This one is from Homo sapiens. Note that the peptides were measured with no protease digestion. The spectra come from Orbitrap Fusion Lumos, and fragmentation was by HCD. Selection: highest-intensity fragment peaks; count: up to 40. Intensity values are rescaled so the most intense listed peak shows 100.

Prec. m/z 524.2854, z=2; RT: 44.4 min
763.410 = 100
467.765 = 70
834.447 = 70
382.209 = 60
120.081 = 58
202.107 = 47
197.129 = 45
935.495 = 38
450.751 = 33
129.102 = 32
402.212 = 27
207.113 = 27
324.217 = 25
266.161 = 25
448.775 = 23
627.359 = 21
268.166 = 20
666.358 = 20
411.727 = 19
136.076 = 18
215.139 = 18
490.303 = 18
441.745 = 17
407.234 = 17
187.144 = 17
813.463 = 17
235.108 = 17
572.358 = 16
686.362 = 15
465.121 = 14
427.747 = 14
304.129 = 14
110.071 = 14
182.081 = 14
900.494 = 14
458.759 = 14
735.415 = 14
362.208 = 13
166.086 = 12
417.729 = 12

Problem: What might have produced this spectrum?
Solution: FSSVHKPVF (prob. 0.99)

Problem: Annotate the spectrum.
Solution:
166.09,y1
362.21,y3
490.30,y4
627.36,y5
813.46,y7
407.23,y7(2+)
900.49,y8
450.75,y8(2+)
235.11,b2
686.36,b6
441.75,b8(2+)
304.13,b3-H2O
207.11,a2
110.07,imm H
120.08,imm F

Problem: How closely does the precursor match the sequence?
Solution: +1.3 ppm, based on a calculated m/z of 524.2847.

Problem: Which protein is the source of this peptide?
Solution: Ribonucleoprotein PTB-binding 2 (RAVER2, Q9HCJ3), residues 252 to 260.

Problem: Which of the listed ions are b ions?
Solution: b2, b6 and b8.